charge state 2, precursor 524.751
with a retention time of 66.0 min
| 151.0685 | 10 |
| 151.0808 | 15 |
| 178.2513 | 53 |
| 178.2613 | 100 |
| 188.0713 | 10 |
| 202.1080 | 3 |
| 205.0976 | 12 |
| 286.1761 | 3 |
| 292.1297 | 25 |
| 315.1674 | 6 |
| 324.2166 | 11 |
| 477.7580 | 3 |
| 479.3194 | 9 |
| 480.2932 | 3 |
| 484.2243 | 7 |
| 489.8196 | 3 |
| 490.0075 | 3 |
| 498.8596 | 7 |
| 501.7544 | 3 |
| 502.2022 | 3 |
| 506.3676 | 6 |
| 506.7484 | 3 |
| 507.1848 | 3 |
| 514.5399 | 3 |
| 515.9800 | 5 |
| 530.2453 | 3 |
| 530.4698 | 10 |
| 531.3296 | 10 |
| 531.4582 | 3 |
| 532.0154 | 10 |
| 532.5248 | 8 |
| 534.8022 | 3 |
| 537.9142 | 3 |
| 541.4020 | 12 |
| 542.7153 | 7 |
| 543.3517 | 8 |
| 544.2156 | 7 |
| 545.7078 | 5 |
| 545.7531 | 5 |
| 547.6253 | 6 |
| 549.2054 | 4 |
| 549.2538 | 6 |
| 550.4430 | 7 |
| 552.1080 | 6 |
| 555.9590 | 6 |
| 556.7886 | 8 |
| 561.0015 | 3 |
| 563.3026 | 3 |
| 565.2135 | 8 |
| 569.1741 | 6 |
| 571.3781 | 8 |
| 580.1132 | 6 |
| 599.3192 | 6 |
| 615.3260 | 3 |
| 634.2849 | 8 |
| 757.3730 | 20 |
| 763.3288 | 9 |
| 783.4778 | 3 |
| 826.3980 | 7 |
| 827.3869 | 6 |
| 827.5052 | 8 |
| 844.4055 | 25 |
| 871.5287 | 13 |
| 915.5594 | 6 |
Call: SVVEDGGLSW - 75% / SVVDENLSW - 25%
The evidence is split between these peptides.
Identified fragments, taking the likeliest candidate: 205.0976 y1 | 286.1761 b3 | 292.1297 y2 | 530.2453 b5 | 634.2849 y6 | 757.3730 b8 | 763.3288 y7 | 826.3980 b9-H2O | 844.4055 b9

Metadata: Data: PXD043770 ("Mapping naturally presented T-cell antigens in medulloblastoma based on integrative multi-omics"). The sample was sourced from Homo sapiens. The workflow contained no protease digestion step. The instrument in this experiment was Orbitrap Fusion Lumos; ions were fragmented by CID.